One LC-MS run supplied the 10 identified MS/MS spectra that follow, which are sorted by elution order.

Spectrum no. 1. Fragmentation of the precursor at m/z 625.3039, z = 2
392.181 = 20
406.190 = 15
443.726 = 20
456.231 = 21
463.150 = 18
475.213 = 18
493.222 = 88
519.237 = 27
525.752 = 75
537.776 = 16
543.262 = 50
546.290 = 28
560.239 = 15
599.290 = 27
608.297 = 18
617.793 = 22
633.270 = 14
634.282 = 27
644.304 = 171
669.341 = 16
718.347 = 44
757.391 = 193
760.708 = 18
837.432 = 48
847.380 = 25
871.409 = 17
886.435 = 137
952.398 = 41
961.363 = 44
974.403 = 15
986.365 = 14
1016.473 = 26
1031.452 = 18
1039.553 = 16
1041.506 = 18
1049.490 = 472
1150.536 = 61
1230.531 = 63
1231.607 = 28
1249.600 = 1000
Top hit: TVYEITSSHGR - very high, 99%
Modified residues: none | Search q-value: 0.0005 | Source protein: Pep3/Vps18/deep orange domain-containing protein (PDIGIT_LOCUS6913, A0A9W4XQL4) | Residues: 554-564 | Precursor neutral mass: 1248.593 Da
Marked peaks:
456.231 → y4
543.262 → y5
644.304 → y6
757.391 → y7
886.435 → y8
443.726 → y8(2+)
1049.490 → y9
493.222 → b4
475.213 → b4-H2O
392.181 → int. VYE

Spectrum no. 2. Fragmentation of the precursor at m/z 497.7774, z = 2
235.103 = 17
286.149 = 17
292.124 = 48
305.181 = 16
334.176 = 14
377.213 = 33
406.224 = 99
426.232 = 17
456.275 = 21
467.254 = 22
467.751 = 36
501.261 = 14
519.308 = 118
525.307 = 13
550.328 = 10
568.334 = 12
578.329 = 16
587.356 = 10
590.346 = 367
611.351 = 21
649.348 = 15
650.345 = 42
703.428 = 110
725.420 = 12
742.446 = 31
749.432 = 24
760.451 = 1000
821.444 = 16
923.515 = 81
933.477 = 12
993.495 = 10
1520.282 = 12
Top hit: AYGIALTSAK - very high, 99%
Modified residues: none | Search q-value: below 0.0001 | Source protein: Plasma membrane ATPase (PDIGIT_LOCUS4221, A0A9W4U9B9) | Residues: 306-315 | Precursor neutral mass: 993.540 Da
Marked peaks:
305.181 → y3
406.224 → y4
519.308 → y5
590.346 → y6
703.428 → y7
760.451 → y8
923.515 → y9
235.103 → b2
292.124 → b3
742.446 → y8-H2O
334.176 → int. YGI

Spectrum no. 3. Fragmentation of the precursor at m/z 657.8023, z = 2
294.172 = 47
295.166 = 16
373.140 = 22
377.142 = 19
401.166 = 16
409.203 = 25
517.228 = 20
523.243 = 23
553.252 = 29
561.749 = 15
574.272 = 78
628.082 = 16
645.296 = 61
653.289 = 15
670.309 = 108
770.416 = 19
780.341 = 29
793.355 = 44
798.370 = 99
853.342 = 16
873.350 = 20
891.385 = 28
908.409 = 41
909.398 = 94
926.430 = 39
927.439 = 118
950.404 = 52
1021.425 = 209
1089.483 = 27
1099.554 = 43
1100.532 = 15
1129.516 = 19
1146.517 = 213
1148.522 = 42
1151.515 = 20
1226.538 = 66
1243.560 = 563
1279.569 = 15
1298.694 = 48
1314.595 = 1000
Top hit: APGYQQFNDFK - very high, 99%
Modified residues: none | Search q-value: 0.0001 | Source protein: Choline monooxygenase, chloroplastic (PDIGIT_LOCUS13895, A0A9W4UQZ4) | Residues: 130-140 | Precursor neutral mass: 1313.590 Da
Marked peaks:
294.172 → y2
409.203 → y3
523.243 → y4
670.309 → y5
798.370 → y6
926.430 → y7
1089.483 → y8
1146.517 → y9
1243.560 → y10
517.228 → b5
645.296 → b6
1021.425 → b9
653.289 → y5-NH3
908.409 → y7-H2O
909.398 → y7-NH3
1226.538 → y10-NH3
1314.595 → p
377.142 → int. FND

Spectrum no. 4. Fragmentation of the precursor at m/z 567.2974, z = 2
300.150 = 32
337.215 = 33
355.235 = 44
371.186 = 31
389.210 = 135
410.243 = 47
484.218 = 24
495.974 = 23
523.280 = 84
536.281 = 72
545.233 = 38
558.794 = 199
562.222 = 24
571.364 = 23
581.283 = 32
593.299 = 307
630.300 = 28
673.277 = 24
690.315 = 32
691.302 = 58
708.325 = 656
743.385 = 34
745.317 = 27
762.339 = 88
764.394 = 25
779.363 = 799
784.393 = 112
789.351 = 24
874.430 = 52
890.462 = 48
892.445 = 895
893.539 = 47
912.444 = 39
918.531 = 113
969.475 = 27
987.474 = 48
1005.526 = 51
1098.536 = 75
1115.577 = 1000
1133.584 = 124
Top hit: QLLADGFGQGK - very high, 99%
Modified residues: none | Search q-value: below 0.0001 | Source protein: Ferrochelatase (PDIGIT_LOCUS7558, A0A9W4UGC4) | Residues: 161-171 | Precursor neutral mass: 1132.580 Da
Marked peaks:
389.210 → y4
536.281 → y5
593.299 → y6
708.325 → y7
779.363 → y8
892.445 → y9
1005.526 → y10
355.235 → b3
987.474 → b10
690.315 → y7-H2O
691.302 → y7-NH3
762.339 → y8-NH3
874.430 → y9-H2O
523.280 → b5-H2O
581.283 → b6-NH3
784.393 → b8-H2O
912.444 → b9-H2O
969.475 → b10-H2O
1133.584 → p

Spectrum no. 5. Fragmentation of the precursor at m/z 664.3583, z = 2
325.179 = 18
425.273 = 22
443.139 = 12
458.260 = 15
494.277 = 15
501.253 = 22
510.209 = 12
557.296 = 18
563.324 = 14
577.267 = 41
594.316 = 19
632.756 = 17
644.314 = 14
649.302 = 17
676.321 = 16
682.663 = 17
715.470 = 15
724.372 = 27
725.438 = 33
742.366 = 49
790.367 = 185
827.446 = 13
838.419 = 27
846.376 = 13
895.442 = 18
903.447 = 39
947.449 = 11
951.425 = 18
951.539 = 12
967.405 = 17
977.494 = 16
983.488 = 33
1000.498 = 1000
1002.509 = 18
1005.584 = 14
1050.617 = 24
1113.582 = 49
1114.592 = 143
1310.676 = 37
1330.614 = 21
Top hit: TLIPINVDATDR - very high, 99%
Modified residues: none | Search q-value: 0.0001 | Source protein: PWI domain-containing protein (PDIGIT_LOCUS10801, A0A9W4XXF5) | Residues: 631-642 | Precursor neutral mass: 1326.702 Da
Marked peaks:
676.321 → y6
790.367 → y7
903.447 → y8
1000.498 → y9
1113.582 → y10
557.296 → y10(2+)
425.273 → b4

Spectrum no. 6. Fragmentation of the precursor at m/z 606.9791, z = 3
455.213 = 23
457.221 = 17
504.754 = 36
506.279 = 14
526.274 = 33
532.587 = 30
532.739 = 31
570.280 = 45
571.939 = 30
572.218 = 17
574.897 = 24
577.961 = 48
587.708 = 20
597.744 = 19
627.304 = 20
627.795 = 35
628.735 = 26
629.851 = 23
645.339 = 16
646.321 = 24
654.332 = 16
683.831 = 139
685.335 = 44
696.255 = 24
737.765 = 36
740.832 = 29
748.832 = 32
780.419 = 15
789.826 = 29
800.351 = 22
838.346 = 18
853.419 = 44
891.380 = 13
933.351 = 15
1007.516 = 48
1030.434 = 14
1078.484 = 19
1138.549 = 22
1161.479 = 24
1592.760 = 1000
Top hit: IIPEIDMPGHANLGWR - high, 90%
Modified residues: none | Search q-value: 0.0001 | Source protein: Beta-hexosaminidase (PDIGIT_LOCUS11909, A0A9W4UMM9) | Residues: 273-288 | Precursor neutral mass: 1817.915 Da
Marked peaks:
645.339 → y5
1007.516 → y9
1138.549 → y10
627.304 → y11(2+)
683.831 → y12(2+)
1592.760 → y14
853.419 → y15(2+)
455.213 → int. PEID

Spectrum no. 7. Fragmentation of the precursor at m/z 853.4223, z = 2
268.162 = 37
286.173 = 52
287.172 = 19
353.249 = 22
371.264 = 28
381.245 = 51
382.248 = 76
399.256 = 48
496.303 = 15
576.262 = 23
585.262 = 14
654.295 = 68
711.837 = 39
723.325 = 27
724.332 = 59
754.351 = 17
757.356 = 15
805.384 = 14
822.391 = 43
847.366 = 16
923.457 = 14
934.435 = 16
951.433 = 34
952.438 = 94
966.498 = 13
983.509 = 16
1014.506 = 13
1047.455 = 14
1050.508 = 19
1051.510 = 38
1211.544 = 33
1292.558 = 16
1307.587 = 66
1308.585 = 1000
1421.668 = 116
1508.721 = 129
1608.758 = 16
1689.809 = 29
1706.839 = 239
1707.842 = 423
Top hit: VVSLPC[Carbamidomethyl]VEVFDAQDK - very high, 99%
Modified residues: carbamidomethylation on C6 | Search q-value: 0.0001 | Source protein: Transketolase (PDIGIT_LOCUS14142, A0A9W4XQW2) | Residues: 584-598 | Precursor neutral mass: 1704.830 Da
Marked peaks:
576.262 → y5
723.325 → y6
822.391 → y7
951.433 → y8
1050.508 → y9
1307.587 → y11
654.295 → y11(2+)
754.351 → y13(2+)
286.173 → b3
399.256 → b4
496.303 → b5
983.509 → b9
268.162 → b3-H2O
381.245 → b4-H2O
371.264 → a4

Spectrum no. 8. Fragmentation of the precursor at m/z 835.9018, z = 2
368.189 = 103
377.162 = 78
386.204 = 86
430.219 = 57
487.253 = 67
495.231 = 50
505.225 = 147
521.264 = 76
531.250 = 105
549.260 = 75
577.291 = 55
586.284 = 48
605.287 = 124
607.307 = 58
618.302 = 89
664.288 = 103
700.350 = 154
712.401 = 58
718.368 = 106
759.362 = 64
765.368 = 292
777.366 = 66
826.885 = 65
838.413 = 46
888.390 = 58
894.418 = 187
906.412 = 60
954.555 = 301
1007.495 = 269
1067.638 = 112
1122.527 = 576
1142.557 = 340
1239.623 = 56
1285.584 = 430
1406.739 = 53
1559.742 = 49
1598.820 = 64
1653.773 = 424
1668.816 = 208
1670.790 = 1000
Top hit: GGGTLYDLEFLQDDK - high, 90%
Modified residues: none | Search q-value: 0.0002 | Source protein: Saccharopine dehydrogenase [NAD(+), L-lysine-forming] (PDIGIT_LOCUS7185, A0A9W4XQU5) | Residues: 118-132 | Precursor neutral mass: 1669.789 Da
Marked peaks:
377.162 → y3
505.225 → y4
618.302 → y5
765.368 → y6
894.418 → y7
1007.495 → y8
1122.527 → y9
1285.584 → y10
386.204 → b5
549.260 → b6
664.288 → b7
777.366 → b8
906.412 → b9
368.189 → b5-H2O
531.250 → b6-H2O
759.362 → b8-H2O
888.390 → b9-H2O
521.264 → a6
826.885 → p-H2O(2+)
Probably co-isolated: TFQDILPGQAVILEK (2+), giving b5 605.287, b6 718.368, y9 954.555, y10 1067.638

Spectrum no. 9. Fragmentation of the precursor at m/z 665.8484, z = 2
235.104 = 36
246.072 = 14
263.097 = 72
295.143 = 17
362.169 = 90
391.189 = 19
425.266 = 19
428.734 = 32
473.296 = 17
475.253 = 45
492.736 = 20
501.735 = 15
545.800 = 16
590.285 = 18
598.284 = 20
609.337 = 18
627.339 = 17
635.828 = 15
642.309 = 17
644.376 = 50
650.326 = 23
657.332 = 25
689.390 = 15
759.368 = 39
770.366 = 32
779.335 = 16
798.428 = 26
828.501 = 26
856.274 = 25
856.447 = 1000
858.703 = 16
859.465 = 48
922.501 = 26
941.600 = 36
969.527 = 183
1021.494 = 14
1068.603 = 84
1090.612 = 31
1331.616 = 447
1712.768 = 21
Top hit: DFVIPDQIIDR - high, 90%
Modified residues: none | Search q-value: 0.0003 | Source protein: S-methyl-5'-thioadenosine phosphorylase (PDIGIT_LOCUS4932, A0A9W4UA58) | Residues: 144-154 | Precursor neutral mass: 1329.682 Da
Marked peaks:
644.376 → y5
856.447 → y7
428.734 → y7(2+)
969.527 → y8
1068.603 → y9
362.169 → b3
475.253 → b4
627.339 → y5-NH3
235.104 → a2
657.332 → p-NH3(2+)

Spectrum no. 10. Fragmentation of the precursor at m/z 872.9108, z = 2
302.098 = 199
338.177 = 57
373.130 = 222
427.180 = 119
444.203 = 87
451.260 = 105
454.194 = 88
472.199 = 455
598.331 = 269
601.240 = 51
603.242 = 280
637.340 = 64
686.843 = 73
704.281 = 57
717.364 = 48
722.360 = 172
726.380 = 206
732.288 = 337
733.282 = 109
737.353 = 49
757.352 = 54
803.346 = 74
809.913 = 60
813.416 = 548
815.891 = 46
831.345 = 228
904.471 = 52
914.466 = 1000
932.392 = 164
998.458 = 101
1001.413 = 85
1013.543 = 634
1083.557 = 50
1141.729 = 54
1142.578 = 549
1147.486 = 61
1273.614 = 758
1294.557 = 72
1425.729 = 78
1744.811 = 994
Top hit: DGEAVMEVTSQFLYR - very high, 99%
Modified residues: none | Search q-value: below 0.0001 | Source protein: Fatty acid synthase subunit beta (PDIGIT_LOCUS13349, A0A9W4UNV6) | Residues: 1418-1432 | Precursor neutral mass: 1743.807 Da
Marked peaks:
338.177 → y2
451.260 → y3
598.331 → y4
726.380 → y5
813.416 → y6
914.466 → y7
1013.543 → y8
1142.578 → y9
1273.614 → y10
686.843 → y11(2+)
722.360 → y12(2+)
302.098 → b3
373.130 → b4
472.199 → b5
603.242 → b6
732.288 → b7
831.345 → b8
932.392 → b9
1147.486 → b11
1294.557 → b12
1425.729 → y12-H2O
454.194 → b5-H2O
1001.413 → b10-H2O
444.203 → a5
704.281 → a7
1744.811 → p

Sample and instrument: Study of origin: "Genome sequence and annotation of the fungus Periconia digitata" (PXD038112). Species: Periconia digitata. Experimental condition: strain: Y3 (CNCM I-4278); material: mycelium. Digestion was done with trypsin. The mass spectrometer used for acquisition was timsTOF Pro.